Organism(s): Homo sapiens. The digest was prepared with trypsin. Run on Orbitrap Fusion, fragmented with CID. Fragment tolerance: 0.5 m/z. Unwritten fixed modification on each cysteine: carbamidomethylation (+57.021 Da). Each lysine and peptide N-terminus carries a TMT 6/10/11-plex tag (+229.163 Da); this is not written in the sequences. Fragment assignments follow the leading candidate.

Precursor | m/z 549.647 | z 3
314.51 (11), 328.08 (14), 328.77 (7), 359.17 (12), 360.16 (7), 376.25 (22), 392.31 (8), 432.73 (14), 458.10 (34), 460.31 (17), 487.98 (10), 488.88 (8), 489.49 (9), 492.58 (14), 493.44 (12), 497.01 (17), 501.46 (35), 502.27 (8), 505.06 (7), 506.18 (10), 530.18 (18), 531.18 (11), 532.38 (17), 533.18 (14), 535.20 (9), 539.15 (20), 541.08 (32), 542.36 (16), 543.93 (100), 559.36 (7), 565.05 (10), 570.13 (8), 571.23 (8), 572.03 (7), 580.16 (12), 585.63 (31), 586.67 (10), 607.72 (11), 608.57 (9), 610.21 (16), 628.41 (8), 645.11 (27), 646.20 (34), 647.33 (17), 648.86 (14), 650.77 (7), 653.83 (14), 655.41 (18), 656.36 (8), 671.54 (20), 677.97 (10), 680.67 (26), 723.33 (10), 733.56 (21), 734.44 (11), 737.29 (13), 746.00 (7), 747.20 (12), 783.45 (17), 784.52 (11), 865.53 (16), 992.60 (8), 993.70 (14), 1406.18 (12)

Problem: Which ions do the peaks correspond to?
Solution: 359.17 is y3 +ALR | 460.31 is y4 +T | 646.20 is y5 +W | 432.73 is y7^2 +MS | 992.60 is y8 +Q | 497.01 is y8^2 | 542.36 is b3 +AQL | 655.41 is b4 +I | 783.45 is b5 +Q | 458.10 is b6^2 +M | 501.46 is b7^2 +S | 645.11 is b9^2 +WT | 680.67 is b10^2 +A | 585.63 is b8-H2O^2 | 671.54 is b10-H2O^2 | 543.93 is p-H2O^3 | 647.33 is y5 M+1 | 656.36 is b4 M+1

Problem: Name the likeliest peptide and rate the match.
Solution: AQLIQMSWTALR (0.99)

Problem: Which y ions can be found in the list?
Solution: y3, y4, y5, y7 and y8.

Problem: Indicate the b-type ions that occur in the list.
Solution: b3, b4, b5, b6, b7, b9 and b10.

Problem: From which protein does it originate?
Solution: Ras-associating and dilute domain-containing protein (RADIL, Q96JH8), residues 709 to 720.